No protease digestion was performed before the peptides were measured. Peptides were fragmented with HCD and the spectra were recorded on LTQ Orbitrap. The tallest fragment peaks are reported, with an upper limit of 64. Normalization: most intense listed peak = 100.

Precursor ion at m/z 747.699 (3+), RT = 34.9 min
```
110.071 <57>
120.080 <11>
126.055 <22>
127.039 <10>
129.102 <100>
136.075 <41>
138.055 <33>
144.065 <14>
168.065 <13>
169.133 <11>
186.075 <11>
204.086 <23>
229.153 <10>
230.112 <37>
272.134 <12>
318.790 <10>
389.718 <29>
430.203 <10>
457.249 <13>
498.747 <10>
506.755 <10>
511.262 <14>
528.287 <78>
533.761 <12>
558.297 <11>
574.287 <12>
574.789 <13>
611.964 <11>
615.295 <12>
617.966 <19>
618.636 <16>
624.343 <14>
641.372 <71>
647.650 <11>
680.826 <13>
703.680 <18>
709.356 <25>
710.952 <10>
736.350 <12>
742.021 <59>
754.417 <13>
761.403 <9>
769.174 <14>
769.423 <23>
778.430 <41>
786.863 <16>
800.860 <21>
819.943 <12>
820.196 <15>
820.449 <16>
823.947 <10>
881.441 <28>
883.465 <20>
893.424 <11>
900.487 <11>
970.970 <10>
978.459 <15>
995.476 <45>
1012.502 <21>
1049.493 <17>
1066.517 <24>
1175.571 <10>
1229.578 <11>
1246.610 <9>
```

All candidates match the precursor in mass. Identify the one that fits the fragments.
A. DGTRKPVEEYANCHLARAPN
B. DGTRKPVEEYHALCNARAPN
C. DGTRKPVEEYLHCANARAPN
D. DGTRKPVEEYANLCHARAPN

A - DGTRKPVEEYANCHLARAPN. Counting the matched b and y ions gives 23 for A, 15 for B, 15 for C and 19 for D.

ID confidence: very high, 99%
Annotated peaks:
  110.071 imm(H)
  136.075 imm(Y)
  230.112 y2+
  389.718 y7++
  430.203 b4+
  457.249 y4+
  506.755 b9++
  511.262 y5-NH3+
  528.287 y5+
  533.761 y10++
  558.297 b5+
  615.295 y11++
  624.343 y6-NH3+
  641.372 y6+
  680.826 b12++
  709.356 y19+++
  742.021 precursor-NH3+++
  754.417 b7+
  761.403 y7-NH3+
  778.430 y7+
  800.860 b14++
  881.441 y8+
  883.465 b8+
  970.970 b17++
  978.459 y9-NH3+
  995.476 y9+
  1012.502 b9+
  1049.493 y10-NH3+
  1066.517 y10+
  1175.571 b10+
  1229.578 y11+
  1246.610 b11+